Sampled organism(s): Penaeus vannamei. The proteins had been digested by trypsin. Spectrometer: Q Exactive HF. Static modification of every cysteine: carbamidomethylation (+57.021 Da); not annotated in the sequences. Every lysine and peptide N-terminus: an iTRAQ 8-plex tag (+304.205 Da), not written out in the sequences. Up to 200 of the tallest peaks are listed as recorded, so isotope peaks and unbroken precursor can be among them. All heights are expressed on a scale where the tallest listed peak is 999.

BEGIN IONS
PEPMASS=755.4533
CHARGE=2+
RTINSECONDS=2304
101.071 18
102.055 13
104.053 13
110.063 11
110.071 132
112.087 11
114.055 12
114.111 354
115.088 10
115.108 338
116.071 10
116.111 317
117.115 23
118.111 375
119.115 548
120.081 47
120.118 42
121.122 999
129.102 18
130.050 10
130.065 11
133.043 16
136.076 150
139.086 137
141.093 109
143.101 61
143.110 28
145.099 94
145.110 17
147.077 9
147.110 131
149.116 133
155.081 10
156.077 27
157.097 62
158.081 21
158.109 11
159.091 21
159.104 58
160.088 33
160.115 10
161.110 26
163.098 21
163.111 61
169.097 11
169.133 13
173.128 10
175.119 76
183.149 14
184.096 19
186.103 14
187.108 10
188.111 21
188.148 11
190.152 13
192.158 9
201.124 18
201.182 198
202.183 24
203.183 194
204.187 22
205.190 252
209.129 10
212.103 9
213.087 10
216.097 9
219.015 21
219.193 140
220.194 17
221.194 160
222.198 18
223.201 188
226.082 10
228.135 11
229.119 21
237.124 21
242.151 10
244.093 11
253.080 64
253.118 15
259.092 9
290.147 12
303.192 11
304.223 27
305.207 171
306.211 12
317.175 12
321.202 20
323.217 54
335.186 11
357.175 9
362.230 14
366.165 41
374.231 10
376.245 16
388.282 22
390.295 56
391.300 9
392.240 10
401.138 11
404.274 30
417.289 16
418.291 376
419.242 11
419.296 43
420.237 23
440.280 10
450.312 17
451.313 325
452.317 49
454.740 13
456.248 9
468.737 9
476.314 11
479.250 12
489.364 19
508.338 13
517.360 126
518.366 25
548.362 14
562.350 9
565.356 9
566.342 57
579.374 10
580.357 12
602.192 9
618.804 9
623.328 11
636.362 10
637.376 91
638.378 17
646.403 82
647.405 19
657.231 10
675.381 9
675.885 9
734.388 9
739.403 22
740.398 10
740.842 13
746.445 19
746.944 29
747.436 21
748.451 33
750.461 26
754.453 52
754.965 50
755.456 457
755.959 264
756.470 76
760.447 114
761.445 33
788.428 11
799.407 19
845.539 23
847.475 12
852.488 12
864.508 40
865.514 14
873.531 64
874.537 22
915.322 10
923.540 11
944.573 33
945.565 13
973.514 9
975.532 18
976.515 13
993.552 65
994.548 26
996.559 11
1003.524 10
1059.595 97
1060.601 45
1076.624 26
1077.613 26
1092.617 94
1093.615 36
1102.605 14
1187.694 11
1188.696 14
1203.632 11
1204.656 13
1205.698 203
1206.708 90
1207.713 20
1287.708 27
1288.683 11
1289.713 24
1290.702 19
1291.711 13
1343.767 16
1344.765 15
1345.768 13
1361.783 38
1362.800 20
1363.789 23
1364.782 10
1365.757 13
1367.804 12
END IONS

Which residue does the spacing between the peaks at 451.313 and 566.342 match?
Spacing 115.029 -> aspartate (D), residue mass 115.027.

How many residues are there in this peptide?
Peptide length = 8 residues.

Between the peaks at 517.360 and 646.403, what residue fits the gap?
Gap of 129.043 observed, consistent with residue mass 129.043 for glutamate (E).

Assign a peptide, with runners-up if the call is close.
{"LVENIADK": "99%"}

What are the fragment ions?
- 121.122: reporter
- 119.115: reporter
- 755.456: precursor++
- 418.291: b1
- 118.111: reporter
- 114.111: reporter
- 115.108: reporter
- 451.313: y1
- 116.111: reporter
- 755.959: precursor++ 13C
- 517.360: b2
- 760.447: b4
- 1059.595: b7
- 1092.617: y7
- 637.376: y3
- 646.403: b3
- 993.552: y6
- 873.531: b5
- 566.342: y2
- 390.295: a1
- 452.317: y1 13C
- 1060.601: b7 13C
- 419.296: b1 13C
- 120.118: reporter
- 864.508: y5
- 1093.615: y7 13C
- 944.573: b6
- 761.445: b4 13C
- 746.944: precursor-NH3++
- 750.461: y4
- 994.548: y6 13C
- 518.366: b2 13C
- 117.115: reporter
- 845.539: a5
- 874.537: b5 13C
- 647.405: b3 13C
- 746.445: precursor-H2O++
- 489.364: a2
- 975.532: y6-H2O
- 638.378: y3 13C
- 865.514: y5 13C
- 976.515: y6-NH3
- 102.055: imm(E)
- 847.475: y5-NH3
- 391.300: a1 13C
- 357.175: ENI internal

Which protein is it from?
Ectonucleotide pyrophosphatase/phosphodiesterase family member 6 (C7M84_002688, A0A3R7QUA1), residues 277 to 284.

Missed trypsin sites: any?
The peptide contains none.

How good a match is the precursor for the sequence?
-6.8 ppm, based on a calculated m/z of 755.4585.